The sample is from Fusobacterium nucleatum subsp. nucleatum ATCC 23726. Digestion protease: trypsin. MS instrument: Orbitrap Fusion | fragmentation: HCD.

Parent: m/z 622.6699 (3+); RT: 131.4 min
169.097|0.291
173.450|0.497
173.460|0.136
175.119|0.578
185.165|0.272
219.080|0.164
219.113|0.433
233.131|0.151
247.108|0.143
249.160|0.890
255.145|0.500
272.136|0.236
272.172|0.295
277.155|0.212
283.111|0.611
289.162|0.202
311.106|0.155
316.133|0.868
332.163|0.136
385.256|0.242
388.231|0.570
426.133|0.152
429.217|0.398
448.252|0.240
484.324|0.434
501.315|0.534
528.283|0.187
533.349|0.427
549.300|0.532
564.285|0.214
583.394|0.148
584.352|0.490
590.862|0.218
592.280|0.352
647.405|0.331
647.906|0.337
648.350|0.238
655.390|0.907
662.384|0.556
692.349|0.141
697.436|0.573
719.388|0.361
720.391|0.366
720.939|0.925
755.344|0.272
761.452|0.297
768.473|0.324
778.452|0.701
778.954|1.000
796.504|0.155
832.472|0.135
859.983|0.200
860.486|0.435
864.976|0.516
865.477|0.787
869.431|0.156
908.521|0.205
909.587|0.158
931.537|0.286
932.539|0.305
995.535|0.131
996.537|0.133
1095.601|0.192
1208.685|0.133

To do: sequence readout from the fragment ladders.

Precursor m/z 622.6699 at 3+ works out to 1864.988 Da neutral mass.

Here is the y series, read from the C-terminus and starting from water plus a proton (19.018):
y1 175.119: +156.101 = R
y2 272.172: +97.053 = P
y3 385.256: +113.084 = L/I
y4 484.324: +99.068 = V
y5 583.394: +99.070 = V
y6 697.436: +114.042 = N
y7 796.504: +99.068 = V
y8 909.587: +113.083 = L/I
From the last y ion up to MH+: 956.41 = a stretch of undetermined residues

b ladder from the N-terminus, baseline proton = 1.007:
b2 311.106: +310.099 = a gap that could be M(+15.99) + Y
b3 426.133: +115.027 = D

The complement of y 909.587 lies 531.28 from b 426.133: a stretch of undetermined residues

From these steps alone: [310.099 Da]D[531.28 Da]LVNVVLPR. Leu and Ile weigh the same, so both are written L.

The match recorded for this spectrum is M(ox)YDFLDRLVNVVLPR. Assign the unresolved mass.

M(ox)Y weighs 310.099, for the gap of 310.099.
FLDR weighs 531.281, for the gap of 531.28.
Calculated mass 1864.987 Da; observed 1864.988 Da.

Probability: 99%
Matched peaks:
175.119 y1
247.108 b2-CH4SO
255.145 y2-NH3
272.172 y2
283.111 a2
311.106 b2
385.256 y3
426.133 b3
484.324 y4
533.349 y9(2+)
583.394 y5
590.862 y10(2+)
647.405 y11(2+)
647.906 y11(2+)+i
697.436 y6
720.939 y12(2+)
778.452 y13(2+)
778.954 y13(2+)+i
796.504 y7
859.983 y14(2+)
909.587 y8